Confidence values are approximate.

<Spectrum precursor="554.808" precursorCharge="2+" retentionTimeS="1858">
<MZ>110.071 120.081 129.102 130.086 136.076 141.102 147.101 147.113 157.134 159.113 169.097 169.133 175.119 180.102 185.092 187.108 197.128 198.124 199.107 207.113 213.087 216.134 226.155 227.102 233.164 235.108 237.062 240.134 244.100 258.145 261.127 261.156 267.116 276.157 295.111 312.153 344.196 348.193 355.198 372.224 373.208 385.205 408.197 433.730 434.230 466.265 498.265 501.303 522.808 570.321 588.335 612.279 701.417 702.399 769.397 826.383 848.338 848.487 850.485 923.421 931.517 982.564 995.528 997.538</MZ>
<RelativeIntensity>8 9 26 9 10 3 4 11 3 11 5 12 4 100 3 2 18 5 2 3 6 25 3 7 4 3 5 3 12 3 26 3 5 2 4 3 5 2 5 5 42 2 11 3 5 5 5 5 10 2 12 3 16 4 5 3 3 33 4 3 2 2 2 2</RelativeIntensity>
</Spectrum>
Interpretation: LM(+15.99)FLSKPEK
Conf.: 0.99
PTMs: oxidation on M2; Monoisotopic mass: 1107.5998 Da; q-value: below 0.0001; From protein: Fungal lipase-type domain-containing protein (CHLRE_09g390615v5, A0A2K3DE56); Stretches of unproven order: none
Peaks accounted for:
120.08,immonium F
129.10,y_1-H2O
130.09,y_1-NH3
147.11,y_1
197.13,b_2-CH4SO
258.15,y_2-H2O
261.13,b_2
276.16,y_2
344.20,b_3-CH4SO
348.19,FLS internal
355.20,y_3-H2O
373.21,y_3
408.20,b_3
466.27,y_8-CH4SO++
498.27,y_8++
501.30,y_4
522.81,parent-CH4SO++
570.32,y_5-H2O
588.34,y_5
701.42,y_6
848.49,y_7
995.53,y_8

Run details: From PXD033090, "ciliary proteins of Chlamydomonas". This sample is of Chlamydomonas reinhardtii origin. Cilia isolated by pH shock deciliation and sucrose gradient; RIPA lysis, acetone precipitation, reduction/alkylation, trypsin digestion in SDC; nano-LC C18 (EASY-nLC1200) on Q Exactive HF-X, DDA top 20 HCD; label-free quantification. Experimental condition: strain: 21gr (CC-1690, mt+); genotype: wild type; material: cilia. The protein sample was treated with trypsin for digestion. Fragmentation technique: HCD.